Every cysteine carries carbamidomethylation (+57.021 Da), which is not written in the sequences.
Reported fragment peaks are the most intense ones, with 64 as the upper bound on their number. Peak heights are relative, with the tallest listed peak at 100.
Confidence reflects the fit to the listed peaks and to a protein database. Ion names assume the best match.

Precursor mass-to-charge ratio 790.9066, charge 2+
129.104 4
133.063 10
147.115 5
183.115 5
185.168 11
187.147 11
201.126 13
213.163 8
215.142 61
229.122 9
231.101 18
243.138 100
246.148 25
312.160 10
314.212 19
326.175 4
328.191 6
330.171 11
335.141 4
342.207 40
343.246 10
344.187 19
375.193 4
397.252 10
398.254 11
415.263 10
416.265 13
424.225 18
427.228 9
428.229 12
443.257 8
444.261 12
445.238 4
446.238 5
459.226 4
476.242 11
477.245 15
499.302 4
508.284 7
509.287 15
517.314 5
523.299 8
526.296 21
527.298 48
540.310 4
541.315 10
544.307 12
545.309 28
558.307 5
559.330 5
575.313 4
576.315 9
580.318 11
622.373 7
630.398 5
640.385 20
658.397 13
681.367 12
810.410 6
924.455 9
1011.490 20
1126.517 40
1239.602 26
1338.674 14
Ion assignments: 129.104 (y1-H2O), 147.115 (y1), 185.168 (internal VL-CO), 201.126 (internal EV-CO), 213.163 (internal VL), 215.142 (a2), 229.122 (internal EV), 231.101 (internal ET), 243.138 (b2), 314.212 (a3), 328.191 (internal VLD), 342.207 (b3), 424.225 (y4), 523.299 (y5), 580.318 (y6), 681.367 (y7), 810.410 (y8), 924.455 (y9), 1011.490 (y10), 1126.517 (y11), 1239.602 (y12), 1338.674 (y13)
Candidate: IEVLDSNETGVGGYK
Probability correct: 0.99
Mods: none; Elemental formula: C68H109N17O26; Monoisotopic mass: 1579.7730 Da; Precursor error: +16.2 ppm; Explained intensity: 50%; Cleavages seen: 11 of 14; Source protein: Peptide chain release factor 1 (prfA, A0A1D2KDG6); Location: 145-159; Neutral mass: 1579.799 Da; Order not shown by the fragments: I1-E2, G12-Y14

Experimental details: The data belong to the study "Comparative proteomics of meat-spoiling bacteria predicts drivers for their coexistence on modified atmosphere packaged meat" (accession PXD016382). The sample: material: bacterial cells; medium: meat simulation medium; time: exponential growth phase. Cleavage enzyme: trypsin. These are HCD spectra acquired on Q Exactive HF-X.